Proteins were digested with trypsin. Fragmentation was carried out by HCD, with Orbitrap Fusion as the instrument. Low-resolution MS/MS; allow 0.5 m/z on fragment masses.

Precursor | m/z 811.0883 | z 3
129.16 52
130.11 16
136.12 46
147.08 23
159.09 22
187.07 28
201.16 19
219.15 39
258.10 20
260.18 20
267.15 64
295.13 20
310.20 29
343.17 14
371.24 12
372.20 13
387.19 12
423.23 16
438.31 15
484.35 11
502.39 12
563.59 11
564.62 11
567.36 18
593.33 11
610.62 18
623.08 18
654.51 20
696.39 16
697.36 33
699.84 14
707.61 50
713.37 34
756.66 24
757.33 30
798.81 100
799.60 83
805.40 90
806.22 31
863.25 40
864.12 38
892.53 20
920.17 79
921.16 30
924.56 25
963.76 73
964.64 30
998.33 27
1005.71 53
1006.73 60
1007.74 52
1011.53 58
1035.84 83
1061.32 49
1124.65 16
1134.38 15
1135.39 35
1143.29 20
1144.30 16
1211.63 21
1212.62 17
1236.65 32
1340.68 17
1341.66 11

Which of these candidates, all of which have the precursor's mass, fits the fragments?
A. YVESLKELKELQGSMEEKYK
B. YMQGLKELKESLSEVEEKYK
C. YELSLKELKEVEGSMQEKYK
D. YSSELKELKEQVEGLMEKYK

B, which is YMQGLKELKESLSEVEEKYK.

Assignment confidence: 99%
Annotation:
129.16 → y1-H2O
136.12 → Imm-Y
147.08 → y1
267.15 → a2
295.13 → b2
310.20 → y2
423.23 → b3
438.31 → y3
567.36 → y4
593.33 → b5
654.51 → b11++
696.39 → y5
713.37 → y18+++
805.40 → p-H2O+++
920.17 → y15++
924.56 → y7
1011.53 → y8
1061.32 → b18++
1124.65 → y9
1143.29 → b19++
1211.63 → y10
1212.62 → y10 M+1
1340.68 → y11
1341.66 → y11 M+1